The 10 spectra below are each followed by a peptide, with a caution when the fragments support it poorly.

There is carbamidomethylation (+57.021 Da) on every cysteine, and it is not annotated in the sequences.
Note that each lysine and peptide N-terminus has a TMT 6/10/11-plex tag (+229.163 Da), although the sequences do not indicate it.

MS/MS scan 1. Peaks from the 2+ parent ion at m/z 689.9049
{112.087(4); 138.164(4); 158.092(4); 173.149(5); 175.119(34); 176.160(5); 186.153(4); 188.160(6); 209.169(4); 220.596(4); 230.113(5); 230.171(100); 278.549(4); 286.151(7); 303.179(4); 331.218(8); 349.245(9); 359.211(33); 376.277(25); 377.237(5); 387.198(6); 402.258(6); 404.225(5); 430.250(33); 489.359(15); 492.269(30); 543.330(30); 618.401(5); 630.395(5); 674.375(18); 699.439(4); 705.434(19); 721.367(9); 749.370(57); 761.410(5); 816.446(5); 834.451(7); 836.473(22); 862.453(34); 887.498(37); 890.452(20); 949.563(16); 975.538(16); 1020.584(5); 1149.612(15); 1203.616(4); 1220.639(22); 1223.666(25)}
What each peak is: {"y1+ +K": 376.277, "y2+ +L": 489.359, "y3+ +E": 618.401, "y4+ +S": 705.434, "y5+ +M": 836.473, "y6+ +L": 949.563, "y7+ +A": 1020.584, "b1+ +E": 359.211, "b2+ +A": 430.250, "b3+ +L": 543.330, "b4+ +M": 674.375, "b5+ +S": 761.410, "b6+ +E": 890.452, "a1+": 331.218, "a2+": 402.258, "a6+": 862.453, "tag ion": 230.171}
Possible sequences:
1. EALMSELK - very high, 99%
Bond coverage: 7 of 7
Neutral mass: 1377.795 Da
Order not fixed by the main ion series: none

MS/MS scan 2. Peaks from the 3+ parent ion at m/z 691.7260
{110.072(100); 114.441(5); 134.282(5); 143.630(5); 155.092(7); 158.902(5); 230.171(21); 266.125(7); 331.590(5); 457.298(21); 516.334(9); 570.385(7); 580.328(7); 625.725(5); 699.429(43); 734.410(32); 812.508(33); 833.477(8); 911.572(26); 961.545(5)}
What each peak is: {"y3+ +GM(ox)K": 580.328, "b2+ +NI": 457.298, "b3+ +I": 570.385, "b4+ +E": 699.429, "b5+ +L": 812.508, "b6+ +V": 911.572, "y3-CH4SO+": 516.334, "y5-CH4SO+": 734.410, "y6-CH4SO+": 833.477, "internal HQ": 266.125, "imm H": 110.072, "tag ion": 230.171}
Possible sequences:
1. NIIELVHQVSMGM(ox)K - moderate, 70%
2. NIIELVHQVSM(ox)GMK - very low, 15%
The peaks do not settle the modification site.
Protein match: Tyrosine-protein kinase SYK (SYK, P43405)
Neutral mass: 2072.156 Da

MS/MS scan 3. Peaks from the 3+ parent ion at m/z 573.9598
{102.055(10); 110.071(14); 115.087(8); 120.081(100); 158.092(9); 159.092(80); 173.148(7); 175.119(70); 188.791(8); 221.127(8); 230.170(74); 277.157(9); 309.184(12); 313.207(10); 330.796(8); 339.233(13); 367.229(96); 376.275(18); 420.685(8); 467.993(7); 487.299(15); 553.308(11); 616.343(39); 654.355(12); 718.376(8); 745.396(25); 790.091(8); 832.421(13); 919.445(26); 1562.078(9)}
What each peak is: {"y1+ +R": 175.119, "y4+ +QLA": 487.299, "y5+ +E": 616.343, "y7+ +SE": 832.421, "y8+ +S": 919.445, "b1+ +H": 367.229, "b2+ +W": 553.308, "b2++": 277.157, "b3+ +T": 654.355, "y1-NH3+": 158.092, "a1+": 339.233, "imm E": 102.055, "imm H": 110.071, "imm F": 120.081, "imm W": 159.092, "tag ion": 230.170}
Possible sequences:
1. HWTFSSEEQLAR - very high, 99%
Bond coverage: 8 of 11
Protein match: Cyclin-H (CCNH, P51946)
Neutral mass: 1718.858 Da
Order not fixed by the main ion series: S6-E7, Q9-A11

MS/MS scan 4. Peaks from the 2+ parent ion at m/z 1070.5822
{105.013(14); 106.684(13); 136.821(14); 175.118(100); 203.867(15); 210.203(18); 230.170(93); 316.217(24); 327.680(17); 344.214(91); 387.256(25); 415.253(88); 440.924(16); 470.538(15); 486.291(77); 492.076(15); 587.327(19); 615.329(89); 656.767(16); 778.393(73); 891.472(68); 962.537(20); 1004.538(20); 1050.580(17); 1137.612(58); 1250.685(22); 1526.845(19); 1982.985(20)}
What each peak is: {"y1+ +R": 175.118, "y9+": 962.537, "b1+ +N": 344.214, "b2+ +A": 415.253, "b3+ +A": 486.291, "b4+ +E": 615.329, "b5+ +Y": 778.393, "b6+ +L": 891.472, "a1+": 316.217, "a2+": 387.256, "tag ion": 230.170}
Possible sequences:
1. NAAEYLLSSGINGSFLVR - high, 90%
Bond coverage: 8 of 17
Protein match: Tyrosine-protein kinase ABL1 (ABL1, P00519)
Neutral mass: 2139.150 Da
Order not fixed by the main ion series: L7-S9, G10-V17

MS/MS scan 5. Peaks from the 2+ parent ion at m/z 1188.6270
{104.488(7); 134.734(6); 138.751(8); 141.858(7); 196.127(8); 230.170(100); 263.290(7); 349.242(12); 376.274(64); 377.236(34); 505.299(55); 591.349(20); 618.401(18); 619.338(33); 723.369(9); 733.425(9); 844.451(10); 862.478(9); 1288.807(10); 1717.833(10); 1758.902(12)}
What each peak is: {"y1+ +K": 376.274, "y3+ +EI": 618.401, "y4+ +D": 733.425, "y5+ +E": 862.478, "b1+ +F": 377.236, "b2+ +Q": 505.299, "b3+ +N": 619.338, "b5+ +PQ": 844.451, "a1+": 349.242, "a3+": 591.349, "tag ion": 230.170}
Possible sequences:
1. FQNPQTEGVNAVEDEIK - very high, 99%
Bond coverage: 8 of 16
Protein match: AP2-associated protein kinase 1 (AAK1, Q2M2I8)
Neutral mass: 2375.239 Da
Order not fixed by the main ion series: P4-Q5, T6-V12, E15-I16

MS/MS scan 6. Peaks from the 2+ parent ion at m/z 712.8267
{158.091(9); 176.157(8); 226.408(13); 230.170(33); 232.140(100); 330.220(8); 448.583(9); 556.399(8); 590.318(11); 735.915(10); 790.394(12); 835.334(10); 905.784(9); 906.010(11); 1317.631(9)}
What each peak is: {"y2+ +GR": 232.140, "y7+": 835.334, "b3+ +TVC": 590.318, "b5+ +AE": 790.394, "y1-NH3+": 158.091, "tag ion": 230.170}
Possible sequences:
1. TVCAEQCDGR - high, 90%
Bond coverage: 3 of 9
Protein match: Receptor tyrosine-protein kinase erbB-4 (ERBB4, Q15303)
Neutral mass: 1423.639 Da
Order not fixed by the main ion series: T1-C3, A4-E5, Q6-D8, G9-R10

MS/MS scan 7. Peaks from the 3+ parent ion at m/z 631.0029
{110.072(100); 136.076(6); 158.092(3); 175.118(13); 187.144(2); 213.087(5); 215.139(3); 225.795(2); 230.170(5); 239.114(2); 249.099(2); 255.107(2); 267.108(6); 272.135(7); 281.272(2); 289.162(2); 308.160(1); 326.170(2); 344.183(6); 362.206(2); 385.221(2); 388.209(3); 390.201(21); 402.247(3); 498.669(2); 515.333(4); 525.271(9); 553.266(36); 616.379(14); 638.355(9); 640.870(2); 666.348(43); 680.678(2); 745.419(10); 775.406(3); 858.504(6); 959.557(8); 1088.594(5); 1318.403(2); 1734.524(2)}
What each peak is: {"y1+ +R": 175.118, "y2+ +N": 289.162, "y3+ +I": 402.247, "y4+ +I": 515.333, "y5+ +T": 616.379, "y6+ +E": 745.419, "y7+ +L": 858.504, "y8+ +T": 959.557, "y9+ +E": 1088.594, "b1+ +C": 390.201, "b2+ +Y": 553.266, "b3+ +L": 666.348, "y1-NH3+": 158.092, "y2-NH3+": 272.135, "y3-NH3+": 385.221, "a1+": 362.206, "a2+": 525.271, "a3+": 638.355, "internal TL-CO": 187.144, "internal TL": 215.139, "internal HE-CO": 239.114, "internal HE-H2O": 249.099, "internal HE": 267.108, "internal ETL-H2O": 326.170, "internal ETL": 344.183, "imm H": 110.072, "imm Y": 136.076, "tag ion": 230.170}
Possible sequences:
1. CYLHETLETIINR - very high, 99%
Bond coverage: 12 of 12
Protein match: 5'-AMP-activated protein kinase subunit gamma-1 (PRKAG1, P54619)
Neutral mass: 1889.987 Da
Order not fixed by the main ion series: none

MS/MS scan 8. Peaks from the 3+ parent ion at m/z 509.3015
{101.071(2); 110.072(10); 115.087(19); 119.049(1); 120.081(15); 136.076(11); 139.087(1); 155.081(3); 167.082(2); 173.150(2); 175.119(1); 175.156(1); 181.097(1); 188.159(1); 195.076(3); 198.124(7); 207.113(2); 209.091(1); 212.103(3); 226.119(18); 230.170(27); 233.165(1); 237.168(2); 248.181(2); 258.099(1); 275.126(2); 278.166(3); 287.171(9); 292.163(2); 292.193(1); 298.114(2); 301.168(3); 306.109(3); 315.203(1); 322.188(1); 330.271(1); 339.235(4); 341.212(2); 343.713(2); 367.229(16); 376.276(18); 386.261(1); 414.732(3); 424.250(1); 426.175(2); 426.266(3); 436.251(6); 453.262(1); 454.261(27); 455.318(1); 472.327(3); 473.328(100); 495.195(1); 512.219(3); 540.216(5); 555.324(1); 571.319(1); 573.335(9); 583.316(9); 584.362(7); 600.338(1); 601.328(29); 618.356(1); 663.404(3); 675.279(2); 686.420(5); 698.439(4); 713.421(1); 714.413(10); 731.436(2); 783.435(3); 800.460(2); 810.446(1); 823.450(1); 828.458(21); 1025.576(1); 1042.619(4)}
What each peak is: {"y1+ +K": 376.276, "y2+ +P": 473.328, "y2++": 237.168, "y4+ +PQ": 698.439, "b1+ +H": 367.229, "b2+ +S": 454.261, "b3+ +F": 601.328, "b3++": 301.168, "b4+ +I": 714.413, "b5+ +N": 828.458, "b5++": 414.732, "y2-H2O+": 455.318, "y3-NH3+": 584.362, "y4-NH3++": 341.212, "b2-H2O+": 436.251, "b3-H2O+": 583.316, "b3-H2O++": 292.163, "b5-H2O+": 810.446, "a1+": 339.235, "a2+": 426.266, "a3+": 573.335, "a4+": 686.420, "a5+": 800.460, "internal PQ-CO": 198.124, "internal NP": 212.103, "internal PQ": 226.119, "imm Q": 101.071, "imm H": 110.072, "imm F": 120.081, "tag ion": 230.170}
Possible sequences:
1. HSFINPQPK - very high, 99%
Bond coverage: 7 of 8
Protein match: eIF-2-alpha kinase GCN2 (EIF2AK4, Q9P2K8)
Neutral mass: 1524.883 Da
Order not fixed by the main ion series: P6-Q7

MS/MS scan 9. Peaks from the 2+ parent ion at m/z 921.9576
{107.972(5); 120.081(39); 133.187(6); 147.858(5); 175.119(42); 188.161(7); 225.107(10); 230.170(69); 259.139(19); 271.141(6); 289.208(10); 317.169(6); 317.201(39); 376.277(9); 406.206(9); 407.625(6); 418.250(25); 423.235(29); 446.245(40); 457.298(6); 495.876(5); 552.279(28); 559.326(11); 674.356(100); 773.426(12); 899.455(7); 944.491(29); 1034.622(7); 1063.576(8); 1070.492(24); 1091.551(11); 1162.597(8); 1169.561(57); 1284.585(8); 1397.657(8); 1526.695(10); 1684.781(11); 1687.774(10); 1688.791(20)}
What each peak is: {"y1+ +R": 175.119, "y3+ +FT": 423.235, "y4+ +E": 552.279, "y9+": 1070.492, "y10+ +V": 1169.561, "y11+ +D": 1284.585, "y12+ +L": 1397.657, "y13+ +E": 1526.695, "b1+ +S": 317.201, "b2+ +E": 446.245, "b3+ +L": 559.326, "b4+ +D": 674.356, "b5+ +V": 773.426, "b7+ +GN": 944.491, "b8+ +F": 1091.551, "b9+ +A": 1162.597, "y2-NH3+": 259.139, "y3-NH3+": 406.206, "a1+": 289.208, "a2+": 418.250, "internal VGN": 271.141, "imm F": 120.081, "tag ion": 230.170}
Possible sequences:
1. SELDVGNFAEEFTR - very high, 99%
Bond coverage: 11 of 13
Protein match: Ribosomal protein S6 kinase alpha-4 (RPS6KA4, O75676)
Neutral mass: 1841.901 Da
Order not fixed by the main ion series: G6-N7, F12-T13

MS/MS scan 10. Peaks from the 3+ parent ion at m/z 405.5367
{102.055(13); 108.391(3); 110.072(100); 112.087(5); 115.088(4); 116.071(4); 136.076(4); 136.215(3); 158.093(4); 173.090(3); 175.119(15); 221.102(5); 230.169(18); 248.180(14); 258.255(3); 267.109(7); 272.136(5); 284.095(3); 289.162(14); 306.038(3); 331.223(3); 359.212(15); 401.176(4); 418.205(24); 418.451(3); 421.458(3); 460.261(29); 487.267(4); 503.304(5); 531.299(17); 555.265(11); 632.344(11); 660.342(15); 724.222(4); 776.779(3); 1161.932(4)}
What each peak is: {"y1+ +R": 175.119, "y2+ +N": 289.162, "y3+ +E": 418.205, "y4+ +H": 555.265, "b1+ +E": 359.212, "b2+ +T": 460.261, "b3+ +A": 531.299, "b4+ +E": 660.342, "y1-NH3+": 158.093, "y2-NH3+": 272.136, "y3-NH3+": 401.176, "a1+": 331.223, "a3+": 503.304, "a4+": 632.344, "internal TA": 173.090, "internal EH": 267.109, "imm E": 102.055, "imm H": 110.072, "imm R-NH3": 112.087, "tag ion": 230.169}
Possible sequences:
1. ETAEHENR - very high, 99%
Bond coverage: 7 of 7
Protein match: Equilibrative nucleobase transporter 1 (SLC43A3, Q8NBI5)
Neutral mass: 1213.588 Da
Order not fixed by the main ion series: none

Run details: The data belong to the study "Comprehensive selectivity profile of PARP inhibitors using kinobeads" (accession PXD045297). Species: Homo sapiens. The protein sample was treated with trypsin for digestion.